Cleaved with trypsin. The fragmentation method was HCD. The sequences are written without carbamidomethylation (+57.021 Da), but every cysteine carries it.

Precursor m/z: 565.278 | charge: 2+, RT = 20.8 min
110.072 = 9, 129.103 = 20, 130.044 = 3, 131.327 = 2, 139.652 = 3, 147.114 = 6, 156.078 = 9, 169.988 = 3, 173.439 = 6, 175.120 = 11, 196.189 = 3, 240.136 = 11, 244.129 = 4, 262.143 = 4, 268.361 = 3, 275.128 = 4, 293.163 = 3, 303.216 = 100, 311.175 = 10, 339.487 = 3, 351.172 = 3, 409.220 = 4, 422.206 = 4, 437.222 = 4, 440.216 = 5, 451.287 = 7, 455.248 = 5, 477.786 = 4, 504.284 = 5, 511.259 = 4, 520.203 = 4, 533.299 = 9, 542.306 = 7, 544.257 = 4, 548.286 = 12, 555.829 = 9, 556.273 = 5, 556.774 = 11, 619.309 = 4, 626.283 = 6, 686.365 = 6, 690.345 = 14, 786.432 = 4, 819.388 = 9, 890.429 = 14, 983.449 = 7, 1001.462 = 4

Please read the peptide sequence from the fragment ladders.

A neutral mass of 1128.541 Da follows from the precursor at m/z 565.278 with charge 2+.

y ladder, read from the C-terminal end, beginning with water plus a proton (19.018):
y1 147.114: +128.096 = K
y2 262.143: +115.029 = D
y4 504.284: +242.141 = a gap that fits E + L/I, or K + N (order open)
y5 619.309: +115.025 = D
y6 690.345: +71.036 = A
y7 819.388: +129.043 = E
y8 890.429: +71.041 = A
From the final y ion to the whole peptide (MH+): 239.12 = an unread stretch

With a proton (1.007) as the starting point, the b ladder from the N-terminus reads:
b(n) 240.136: +239.129 = an unread stretch
b(n) 311.175: +71.039 = A
b(n) 440.216: +129.041 = E
b(n) 511.259: +71.043 = A
b(n) 626.283: +115.024 = D
b(n) 983.449: +357.166 = an unread stretch
(MH+ - H2O) less the final b ion: 128.09 = K

Result: [gap 239.129]AEAD[gap 242.141]DK, incomplete where a mass is shown.

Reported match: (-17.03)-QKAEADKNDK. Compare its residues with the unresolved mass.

(-17.03)-QK weighs 239.127, for the gap of 239.129.
KN weighs 242.138, for the gap of 242.141.
Its calculated mass is 1128.541 Da, and the precursor gives 1128.541.

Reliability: high, 99%
Annotated peaks: y1-H2O 129.103 | y1 147.114 | b2 240.136 | y2-H2O 244.129 | y2 262.143 | b3-H2O 293.163 | b3 311.175 | b4-H2O 422.206 | b4 440.216 | y4 504.284 | b5 511.259 | p-H2O++ 556.273 | p-NH3++ 556.774 | y5 619.309 | b6 626.283 | y6 690.345 | y7 819.388 | y8 890.429 | b9 983.449